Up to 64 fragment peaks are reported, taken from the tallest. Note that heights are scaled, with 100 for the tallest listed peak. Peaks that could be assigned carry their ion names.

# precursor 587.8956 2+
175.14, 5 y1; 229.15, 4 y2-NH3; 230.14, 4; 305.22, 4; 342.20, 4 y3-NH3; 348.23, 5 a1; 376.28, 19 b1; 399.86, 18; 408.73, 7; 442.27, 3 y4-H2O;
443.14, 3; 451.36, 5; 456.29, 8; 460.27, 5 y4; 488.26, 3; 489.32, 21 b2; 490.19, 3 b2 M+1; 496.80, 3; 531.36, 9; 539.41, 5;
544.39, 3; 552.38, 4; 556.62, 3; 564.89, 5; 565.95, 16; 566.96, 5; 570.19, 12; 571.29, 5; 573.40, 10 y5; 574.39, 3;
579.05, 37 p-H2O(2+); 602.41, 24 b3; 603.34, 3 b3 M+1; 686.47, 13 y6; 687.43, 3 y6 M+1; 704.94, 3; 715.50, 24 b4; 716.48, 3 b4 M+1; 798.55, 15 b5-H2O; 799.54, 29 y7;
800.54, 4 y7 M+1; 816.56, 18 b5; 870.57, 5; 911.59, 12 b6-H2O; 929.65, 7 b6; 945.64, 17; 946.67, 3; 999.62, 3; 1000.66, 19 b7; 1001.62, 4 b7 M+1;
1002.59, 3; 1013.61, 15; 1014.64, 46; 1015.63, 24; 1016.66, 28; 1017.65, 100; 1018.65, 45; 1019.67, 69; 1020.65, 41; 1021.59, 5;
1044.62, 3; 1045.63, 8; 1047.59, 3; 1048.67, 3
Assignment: (+304.21)-ALILTLAR
ID confidence: 99%
PTMs: a TMTpro tag on the N-terminus; Molecular formula: C48[13C]7H100N12[15N]2O13; Theoretical neutral mass: 1173.7770 Da; Intensity explained: 35%; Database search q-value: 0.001; Protein: Mediator of RNA polymerase II transcription subunit 23 (MED23, Q9ULK4); Organism: Homo sapiens; Observed mass: 1173.777 Da; Residues the ladder does not order: none

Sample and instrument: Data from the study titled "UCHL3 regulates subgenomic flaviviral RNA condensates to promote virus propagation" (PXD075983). Sample source (organism): Homo sapiens. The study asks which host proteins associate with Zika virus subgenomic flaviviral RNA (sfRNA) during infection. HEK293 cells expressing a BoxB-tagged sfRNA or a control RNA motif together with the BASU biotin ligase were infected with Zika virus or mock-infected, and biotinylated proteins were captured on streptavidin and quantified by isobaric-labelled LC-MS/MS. Experimental condition: strain: HEK293; material: streptavidin pulldown of cell lysate; extract: biotinylated proteins (BASU proximity labelling, streptavidin enrichment); mixed conditions: ZIKV sfRNA-BoxB or control RNA motif, Zika virus or mock infection. Digestion protease: trypsin. Which instrument and fragmentation? Q Exactive HF and CID. Fragment m/z values are accurate only to about 0.5.